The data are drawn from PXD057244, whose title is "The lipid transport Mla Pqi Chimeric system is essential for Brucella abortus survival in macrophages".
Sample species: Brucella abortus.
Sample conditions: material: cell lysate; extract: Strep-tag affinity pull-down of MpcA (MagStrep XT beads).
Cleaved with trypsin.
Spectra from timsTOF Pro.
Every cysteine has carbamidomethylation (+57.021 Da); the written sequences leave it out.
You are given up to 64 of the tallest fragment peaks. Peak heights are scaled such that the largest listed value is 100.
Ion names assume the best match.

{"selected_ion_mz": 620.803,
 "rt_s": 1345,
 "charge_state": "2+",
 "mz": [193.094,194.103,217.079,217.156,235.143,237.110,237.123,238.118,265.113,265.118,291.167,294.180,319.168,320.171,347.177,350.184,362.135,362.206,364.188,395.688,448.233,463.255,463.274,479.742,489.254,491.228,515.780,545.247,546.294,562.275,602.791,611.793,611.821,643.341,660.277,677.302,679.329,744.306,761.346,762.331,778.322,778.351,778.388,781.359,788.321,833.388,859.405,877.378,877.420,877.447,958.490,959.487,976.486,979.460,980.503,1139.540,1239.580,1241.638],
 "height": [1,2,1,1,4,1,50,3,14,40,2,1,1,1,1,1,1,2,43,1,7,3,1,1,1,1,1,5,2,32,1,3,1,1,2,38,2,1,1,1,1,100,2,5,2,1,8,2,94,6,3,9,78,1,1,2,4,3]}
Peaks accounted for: 448.233 y3, 562.275 y4, 677.302 y5, 778.351 y6, 877.420 y7, 976.486 y8, 1139.540 y9, 265.118 b2, 364.188 b3, 463.255 b4, 679.329 b6, 545.247 y4-NH3, 660.277 y5-NH3, 859.405 y7-H2O, 479.742 y8-H2O++, 546.294 b5-H2O, 237.123 a2, 611.793 parent-H2O++, 362.206 int YVV
Match: TYVVTDNCIR
Estimated probability: 0.99
Competing matches: none in contention
Modifications: only the fixed ones; Elemental formula: C52H85N15O18S; Monoisotopic mass: 1239.5918 Da; Matched intensity: 85%; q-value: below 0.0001; Protein match: Ferredoxin (fdxA, Q57BB5); Protein's organism: Brucella abortus; Measured neutral mass: 1239.591 Da; Stretches of unproven order: C8-R10